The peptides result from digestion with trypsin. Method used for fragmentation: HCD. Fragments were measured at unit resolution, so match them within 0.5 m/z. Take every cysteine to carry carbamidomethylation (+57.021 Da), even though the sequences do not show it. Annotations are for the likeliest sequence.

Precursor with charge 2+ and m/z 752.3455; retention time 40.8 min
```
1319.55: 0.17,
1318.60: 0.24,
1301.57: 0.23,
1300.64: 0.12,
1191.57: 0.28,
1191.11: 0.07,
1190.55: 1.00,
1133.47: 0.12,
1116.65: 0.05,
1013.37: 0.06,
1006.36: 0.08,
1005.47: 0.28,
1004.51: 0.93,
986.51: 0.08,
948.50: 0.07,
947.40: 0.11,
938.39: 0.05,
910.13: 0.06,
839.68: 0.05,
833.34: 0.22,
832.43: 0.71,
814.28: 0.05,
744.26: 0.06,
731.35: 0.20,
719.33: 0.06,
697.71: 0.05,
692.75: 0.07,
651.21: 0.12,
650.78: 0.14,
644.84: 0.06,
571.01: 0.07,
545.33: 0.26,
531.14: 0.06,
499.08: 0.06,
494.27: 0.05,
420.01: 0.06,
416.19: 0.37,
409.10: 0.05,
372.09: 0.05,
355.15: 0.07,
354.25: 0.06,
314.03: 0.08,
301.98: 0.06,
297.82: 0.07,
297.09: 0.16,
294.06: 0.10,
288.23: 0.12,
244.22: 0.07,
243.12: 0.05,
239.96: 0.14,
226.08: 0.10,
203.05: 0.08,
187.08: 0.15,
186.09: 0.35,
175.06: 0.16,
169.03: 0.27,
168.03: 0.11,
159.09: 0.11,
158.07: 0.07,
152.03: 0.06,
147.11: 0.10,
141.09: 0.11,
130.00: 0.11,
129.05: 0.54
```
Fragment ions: 175.06 y1 +R, 288.23 y2 +L, 416.19 y3 +Q, 545.33 y4 +E, 731.35 y5 +W, 832.43 y6 +T, 947.40 y7 +D, 1004.51 y8 +G, 1133.47 y9 +E, 1190.55 y10 +G, 1318.60 y11 +Q, 186.09 b2 +GQ, 314.03 b3 +Q, 986.51 y8-H2O, 1300.64 y11-H2O, 650.78 y11-H2O++, 168.03 b2-H2O, 169.03 b2-NH3, 297.09 b3-NH3, 354.25 b4-NH3, 1301.57 y11-NH3 or a12, 159.09 imm W, 833.34 y6 M+1, 948.50 y7 M+1, 1005.47 y8 M+1, 1319.55 y11 M+1
Ranked matches:
#1 GQQGEGDTWEQLR - 99%
Mods: none
Elemental formula: C62H94N20O24
Matched intensity: 66%
Termini: one end was not made by the enzyme